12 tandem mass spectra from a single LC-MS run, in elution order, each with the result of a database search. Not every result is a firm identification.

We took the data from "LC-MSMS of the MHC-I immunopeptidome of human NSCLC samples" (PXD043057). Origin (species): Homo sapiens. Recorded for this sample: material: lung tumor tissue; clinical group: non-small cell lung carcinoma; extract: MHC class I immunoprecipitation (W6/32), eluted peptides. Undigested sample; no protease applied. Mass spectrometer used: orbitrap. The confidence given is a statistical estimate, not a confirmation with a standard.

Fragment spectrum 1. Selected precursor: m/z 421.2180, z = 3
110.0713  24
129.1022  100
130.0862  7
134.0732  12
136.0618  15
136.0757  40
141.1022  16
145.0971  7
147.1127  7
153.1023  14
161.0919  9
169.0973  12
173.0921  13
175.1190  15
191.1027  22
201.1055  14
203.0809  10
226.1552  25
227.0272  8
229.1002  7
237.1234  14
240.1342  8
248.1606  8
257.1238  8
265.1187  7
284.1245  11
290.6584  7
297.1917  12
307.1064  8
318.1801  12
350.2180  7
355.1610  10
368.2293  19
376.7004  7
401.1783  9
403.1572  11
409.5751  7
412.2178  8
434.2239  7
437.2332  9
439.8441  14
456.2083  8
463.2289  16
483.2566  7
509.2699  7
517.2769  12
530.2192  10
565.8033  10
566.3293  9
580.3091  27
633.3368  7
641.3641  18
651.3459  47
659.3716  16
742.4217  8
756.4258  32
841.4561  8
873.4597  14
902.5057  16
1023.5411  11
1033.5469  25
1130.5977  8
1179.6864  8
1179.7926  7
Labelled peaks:
- y3^2+, 145.0971
- y2, 161.0919
- a2, 201.1055
- b2, 229.1002
- y9^2+, 517.2769
- y10^2+, 565.8033
- y8, 902.5057
- y9, 1033.5469
- y10, 1130.5977
Candidate sequences:
1. MPMEERKAKAA	probable
Precursor mass error: +0.2 ppm
Cleavages seen: 5 of 10
Neutral mass: 1260.632 Da

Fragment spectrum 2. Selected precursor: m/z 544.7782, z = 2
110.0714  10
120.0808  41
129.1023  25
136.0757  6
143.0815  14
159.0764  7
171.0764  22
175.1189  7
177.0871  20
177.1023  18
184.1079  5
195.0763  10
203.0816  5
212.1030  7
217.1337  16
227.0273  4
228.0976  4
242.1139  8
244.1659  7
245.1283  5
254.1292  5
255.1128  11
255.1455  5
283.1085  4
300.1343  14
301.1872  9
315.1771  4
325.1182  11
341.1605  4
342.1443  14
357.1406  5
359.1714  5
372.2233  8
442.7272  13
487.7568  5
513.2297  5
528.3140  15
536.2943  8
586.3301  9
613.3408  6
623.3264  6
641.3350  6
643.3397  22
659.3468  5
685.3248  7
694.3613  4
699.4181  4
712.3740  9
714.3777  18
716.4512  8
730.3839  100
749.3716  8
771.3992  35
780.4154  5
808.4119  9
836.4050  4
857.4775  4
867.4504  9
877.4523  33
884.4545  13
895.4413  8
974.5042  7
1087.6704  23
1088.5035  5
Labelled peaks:
- imm(F), 120.0808
- y1, 175.1189
- a2, 184.1079
- b2-17, 195.0763
- b2, 212.1030
- b3-18, 341.1605
- b3-17, 342.1443
- b3, 359.1714
- y9^2+, 487.7568
- y7-18, 712.3740
- y7, 730.3839
- y8, 877.4523
- y9, 974.5042
Candidate sequences:
1. NPFSSPVGQR	probable
Precursor mass error: +0.7 ppm
Cleavages seen: 4 of 9
Neutral mass: 1087.542 Da

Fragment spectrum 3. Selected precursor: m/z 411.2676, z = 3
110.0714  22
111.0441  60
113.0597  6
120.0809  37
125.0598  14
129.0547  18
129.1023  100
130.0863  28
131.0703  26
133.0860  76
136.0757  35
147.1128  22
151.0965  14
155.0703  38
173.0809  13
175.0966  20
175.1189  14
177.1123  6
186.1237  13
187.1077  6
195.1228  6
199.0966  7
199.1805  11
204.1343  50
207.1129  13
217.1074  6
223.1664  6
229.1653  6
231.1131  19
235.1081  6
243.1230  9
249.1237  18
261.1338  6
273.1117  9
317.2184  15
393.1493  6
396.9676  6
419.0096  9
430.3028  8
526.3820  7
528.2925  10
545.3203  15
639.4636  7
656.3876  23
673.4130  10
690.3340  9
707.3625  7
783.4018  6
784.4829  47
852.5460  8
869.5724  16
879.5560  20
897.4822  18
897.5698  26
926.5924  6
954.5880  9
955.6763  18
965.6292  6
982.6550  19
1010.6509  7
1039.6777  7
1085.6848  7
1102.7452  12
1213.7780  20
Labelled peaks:
- imm(F), 120.0809
- y1-18, 129.1023
- y1-17, 130.0863
- y1, 147.1128
- y2-18, 186.1237
- y2-17, 187.1077
- y2, 204.1343
- a2, 249.1237
- y3, 317.2184
- y4, 430.3028
- internal LRKK, 526.3820
- b4-18, 528.2925
- b5-18, 656.3876
- b6-18, 784.4829
- b7-18, 897.5698
- y8, 955.6763
- b8-18, 1010.6509
- b9, 1085.6848
- y9, 1102.7452
Candidate sequences:
1. EFLRKKLIGK	confident
Precursor mass error: -0.2 ppm
Cleavages seen: 6 of 9
Neutral mass: 1230.781 Da

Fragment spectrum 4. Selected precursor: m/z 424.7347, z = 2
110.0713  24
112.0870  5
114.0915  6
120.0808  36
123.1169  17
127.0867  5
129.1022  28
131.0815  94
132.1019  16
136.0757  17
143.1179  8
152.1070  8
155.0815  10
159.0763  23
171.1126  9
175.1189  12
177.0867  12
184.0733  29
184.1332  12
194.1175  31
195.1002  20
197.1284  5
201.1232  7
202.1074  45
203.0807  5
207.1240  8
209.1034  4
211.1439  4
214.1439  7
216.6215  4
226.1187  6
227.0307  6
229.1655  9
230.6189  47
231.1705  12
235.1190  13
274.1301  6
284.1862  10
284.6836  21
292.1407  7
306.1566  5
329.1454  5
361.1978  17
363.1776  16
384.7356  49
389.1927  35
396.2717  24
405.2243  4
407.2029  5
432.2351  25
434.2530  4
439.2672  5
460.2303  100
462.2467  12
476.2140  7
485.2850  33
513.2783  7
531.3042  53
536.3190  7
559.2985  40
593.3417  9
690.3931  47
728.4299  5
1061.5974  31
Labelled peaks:
- imm(H), 110.0713
- y1-18, 114.0915
- a2, 131.0815
- y1, 132.1019
- b2, 159.0763
- internal APG, 226.1187
- y2, 231.1705
- internal GPH, 292.1407
- internal PHA, 306.1566
- internal GPHA, 363.1776
- internal PGPH, 389.1927
- internal PHAV, 405.2243
- y4, 439.2672
- internal PGPHA, 460.2303
- y5, 536.3190
- internal PGPHAV, 559.2985
- y6, 593.3417
- y7, 690.3931
Candidate sequences:
1. SAPGPHAVL	confident
Precursor mass error: -0.4 ppm
Cleavages seen: 6 of 8
Neutral mass: 847.455 Da

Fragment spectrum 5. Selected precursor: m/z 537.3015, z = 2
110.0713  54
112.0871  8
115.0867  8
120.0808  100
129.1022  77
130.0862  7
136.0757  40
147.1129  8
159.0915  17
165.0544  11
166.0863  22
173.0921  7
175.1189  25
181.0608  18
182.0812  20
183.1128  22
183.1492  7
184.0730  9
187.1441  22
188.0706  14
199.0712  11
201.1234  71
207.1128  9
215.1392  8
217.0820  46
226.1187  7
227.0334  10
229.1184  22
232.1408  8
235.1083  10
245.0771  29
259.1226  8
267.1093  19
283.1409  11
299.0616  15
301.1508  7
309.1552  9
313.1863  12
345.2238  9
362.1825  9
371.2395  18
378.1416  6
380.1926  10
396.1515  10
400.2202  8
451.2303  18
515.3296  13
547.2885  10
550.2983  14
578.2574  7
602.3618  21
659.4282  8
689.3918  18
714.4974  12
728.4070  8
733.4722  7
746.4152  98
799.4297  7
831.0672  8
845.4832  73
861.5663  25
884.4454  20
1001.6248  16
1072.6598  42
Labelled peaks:
- imm(R-17), 112.0871
- a2, 201.1234
- b2, 229.1184
- y5, 602.3618
- y6, 689.3918
- y8, 845.4832
Candidate sequences:
1. DIGVSQSRLV	unlikely
2. EVVNSEKRL	unlikely
Another sequence also explains some of the peaks.
Neutral mass: 1072.588 Da

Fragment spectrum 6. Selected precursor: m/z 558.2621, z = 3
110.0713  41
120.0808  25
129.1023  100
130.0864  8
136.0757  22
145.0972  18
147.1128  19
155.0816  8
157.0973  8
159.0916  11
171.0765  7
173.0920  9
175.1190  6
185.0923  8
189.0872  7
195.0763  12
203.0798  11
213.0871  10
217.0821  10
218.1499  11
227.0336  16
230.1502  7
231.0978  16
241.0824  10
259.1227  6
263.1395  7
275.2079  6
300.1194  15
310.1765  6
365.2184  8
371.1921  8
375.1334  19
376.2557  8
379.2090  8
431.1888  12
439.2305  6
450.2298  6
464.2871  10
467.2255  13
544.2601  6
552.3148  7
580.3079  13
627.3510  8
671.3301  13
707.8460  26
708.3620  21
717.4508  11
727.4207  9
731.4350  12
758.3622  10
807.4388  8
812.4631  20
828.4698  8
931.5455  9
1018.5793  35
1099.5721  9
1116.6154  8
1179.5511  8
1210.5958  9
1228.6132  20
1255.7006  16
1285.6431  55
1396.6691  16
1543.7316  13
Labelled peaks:
- imm(F), 120.0808
- imm(Y), 136.0757
- imm(W), 159.0916
- a2, 231.0978
- b2-18, 241.0824
- y4, 671.3301
- y11^2+, 707.8460
- y5, 758.3622
- y9, 1228.6132
- y10, 1285.6431
- y11-18, 1396.6691
- y12, 1543.7316
Candidate sequences:
1. EEEGGREKSFRYW	confident
Precursor mass error: +0.2 ppm
Cleavages seen: 6 of 12
Neutral mass: 1671.764 Da

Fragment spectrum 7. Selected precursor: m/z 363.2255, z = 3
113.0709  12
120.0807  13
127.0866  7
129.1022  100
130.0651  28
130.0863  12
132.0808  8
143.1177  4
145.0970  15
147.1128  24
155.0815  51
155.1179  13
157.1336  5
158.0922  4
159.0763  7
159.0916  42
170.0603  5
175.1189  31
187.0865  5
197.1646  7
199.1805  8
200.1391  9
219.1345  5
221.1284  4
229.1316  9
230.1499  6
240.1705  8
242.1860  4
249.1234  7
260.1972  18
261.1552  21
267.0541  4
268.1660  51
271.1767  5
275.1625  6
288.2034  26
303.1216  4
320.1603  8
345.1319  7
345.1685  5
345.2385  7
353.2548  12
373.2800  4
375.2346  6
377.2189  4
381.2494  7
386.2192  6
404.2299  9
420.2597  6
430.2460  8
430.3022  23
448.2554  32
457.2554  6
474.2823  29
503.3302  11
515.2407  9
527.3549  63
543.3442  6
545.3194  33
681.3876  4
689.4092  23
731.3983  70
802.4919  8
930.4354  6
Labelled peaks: nothing assigned
Candidate sequences: not identified
Neutral mass: 1086.655 Da
Some peaks fit a peptide that may have been co-isolated: KTFALPGIIK, charge 3, m/z 363.23; its peaks: y1 147.1128, b2 230.1499, y2 260.1972, y3 373.2800, b3 377.2189, y4 430.3022, b4 448.2554, y5 527.3549

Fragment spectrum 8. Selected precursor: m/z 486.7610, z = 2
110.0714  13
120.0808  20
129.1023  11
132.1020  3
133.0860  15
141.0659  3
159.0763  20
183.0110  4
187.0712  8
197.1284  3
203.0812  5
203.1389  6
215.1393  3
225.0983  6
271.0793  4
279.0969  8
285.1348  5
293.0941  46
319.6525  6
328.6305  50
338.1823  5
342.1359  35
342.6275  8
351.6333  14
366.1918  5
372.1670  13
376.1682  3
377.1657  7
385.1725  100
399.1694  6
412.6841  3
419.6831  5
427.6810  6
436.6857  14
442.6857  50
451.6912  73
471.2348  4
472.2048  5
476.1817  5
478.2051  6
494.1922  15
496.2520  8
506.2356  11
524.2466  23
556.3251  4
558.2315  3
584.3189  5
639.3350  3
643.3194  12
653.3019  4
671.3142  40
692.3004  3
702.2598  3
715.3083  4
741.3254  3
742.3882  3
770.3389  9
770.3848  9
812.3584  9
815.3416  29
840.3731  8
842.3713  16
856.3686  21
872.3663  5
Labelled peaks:
- imm(H), 110.0714
- imm(F), 120.0808
- a2, 159.0763
- b2, 187.0712
- y2, 203.1389
- a5, 496.2520
- b5-18, 506.2356
- b5, 524.2466
- a6, 643.3194
- b6-18, 653.3019
- b6, 671.3142
- a7, 742.3882
- b7, 770.3848
Candidate sequences:
1. DALSHFVIA	possible
Neutral mass: 971.507 Da

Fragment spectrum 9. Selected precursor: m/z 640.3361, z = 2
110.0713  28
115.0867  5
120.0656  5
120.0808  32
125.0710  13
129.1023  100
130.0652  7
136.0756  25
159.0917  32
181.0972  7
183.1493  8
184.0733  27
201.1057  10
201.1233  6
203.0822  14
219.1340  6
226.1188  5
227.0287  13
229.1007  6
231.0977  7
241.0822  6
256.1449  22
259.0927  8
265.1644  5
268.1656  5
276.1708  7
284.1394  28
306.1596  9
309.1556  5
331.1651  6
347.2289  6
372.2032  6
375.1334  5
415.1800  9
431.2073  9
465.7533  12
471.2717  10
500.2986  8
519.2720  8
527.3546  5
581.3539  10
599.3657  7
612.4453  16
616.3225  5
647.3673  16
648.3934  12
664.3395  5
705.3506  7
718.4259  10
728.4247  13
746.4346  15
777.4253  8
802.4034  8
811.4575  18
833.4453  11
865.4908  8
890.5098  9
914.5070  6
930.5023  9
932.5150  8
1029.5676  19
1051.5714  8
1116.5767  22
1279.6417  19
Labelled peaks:
- y1, 120.0656
- imm(F), 120.0808
- imm(W), 159.0917
- a2, 201.1057
- y2-18, 201.1233
- y2, 219.1340
- b2, 229.1007
- y3, 347.2289
- b3, 415.1800
- y6, 718.4259
- y7, 865.4908
- y8, 1051.5714
Candidate sequences:
1. MPWFKGWKVT	confident
Precursor mass error: -0.5 ppm
Cleavages seen: 6 of 9
Neutral mass: 1278.658 Da

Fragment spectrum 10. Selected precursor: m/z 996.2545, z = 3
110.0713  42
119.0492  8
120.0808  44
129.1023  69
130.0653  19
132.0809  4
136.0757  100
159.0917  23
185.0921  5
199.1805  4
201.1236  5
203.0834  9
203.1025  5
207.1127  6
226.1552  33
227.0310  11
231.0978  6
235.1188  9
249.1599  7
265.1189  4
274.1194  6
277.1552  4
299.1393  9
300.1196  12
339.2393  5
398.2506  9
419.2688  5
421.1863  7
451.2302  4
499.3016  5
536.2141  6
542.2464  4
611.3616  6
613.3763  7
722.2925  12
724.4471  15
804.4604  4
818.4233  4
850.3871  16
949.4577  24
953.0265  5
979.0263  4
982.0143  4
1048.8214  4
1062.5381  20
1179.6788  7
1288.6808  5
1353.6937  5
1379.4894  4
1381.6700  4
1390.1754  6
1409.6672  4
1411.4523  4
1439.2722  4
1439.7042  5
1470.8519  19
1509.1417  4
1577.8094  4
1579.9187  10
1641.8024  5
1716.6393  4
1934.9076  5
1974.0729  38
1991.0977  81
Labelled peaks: nothing assigned
Candidate sequences: no confident match
Neutral mass: 2985.742 Da

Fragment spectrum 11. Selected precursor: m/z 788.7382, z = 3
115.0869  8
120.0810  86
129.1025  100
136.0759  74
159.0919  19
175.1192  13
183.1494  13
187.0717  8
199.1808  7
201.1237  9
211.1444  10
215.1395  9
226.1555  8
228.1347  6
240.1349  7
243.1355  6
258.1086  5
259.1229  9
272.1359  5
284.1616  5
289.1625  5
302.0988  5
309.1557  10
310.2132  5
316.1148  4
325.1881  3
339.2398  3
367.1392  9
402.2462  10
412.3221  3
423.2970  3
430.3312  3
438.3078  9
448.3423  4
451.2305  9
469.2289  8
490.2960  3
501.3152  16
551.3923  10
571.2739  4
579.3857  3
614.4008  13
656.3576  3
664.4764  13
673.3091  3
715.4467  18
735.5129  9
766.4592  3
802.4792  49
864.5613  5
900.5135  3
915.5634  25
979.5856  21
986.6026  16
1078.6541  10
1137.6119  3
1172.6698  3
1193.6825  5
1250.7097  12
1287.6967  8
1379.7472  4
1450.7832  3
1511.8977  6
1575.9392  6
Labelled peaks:
- imm(F), 120.0810
- y2-17, 272.1359
- y2, 289.1625
- y3, 402.2462
- y4, 501.3152
- y5, 614.4008
- y7, 802.4792
Candidate sequences:
1. NSSFDDDHKIKFQTSLVLRN	probable
Precursor mass error: +2.5 ppm
Cleavages seen: 5 of 19
Neutral mass: 2363.193 Da

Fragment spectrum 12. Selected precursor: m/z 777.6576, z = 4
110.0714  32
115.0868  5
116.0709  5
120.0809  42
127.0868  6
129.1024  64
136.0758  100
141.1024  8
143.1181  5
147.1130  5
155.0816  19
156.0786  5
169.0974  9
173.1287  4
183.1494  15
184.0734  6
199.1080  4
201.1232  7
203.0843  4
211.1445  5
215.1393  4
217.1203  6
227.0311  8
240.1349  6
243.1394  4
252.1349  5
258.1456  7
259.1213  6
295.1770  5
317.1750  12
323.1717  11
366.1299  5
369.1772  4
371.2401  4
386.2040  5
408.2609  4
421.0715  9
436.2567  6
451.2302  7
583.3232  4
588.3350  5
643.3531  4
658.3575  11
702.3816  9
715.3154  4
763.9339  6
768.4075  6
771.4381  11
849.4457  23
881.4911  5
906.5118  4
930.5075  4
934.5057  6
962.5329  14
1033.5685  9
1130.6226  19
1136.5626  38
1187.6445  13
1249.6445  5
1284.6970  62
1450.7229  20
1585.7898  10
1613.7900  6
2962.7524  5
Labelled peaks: nothing assigned
Candidate sequences: no confident match
Neutral mass: 3106.601 Da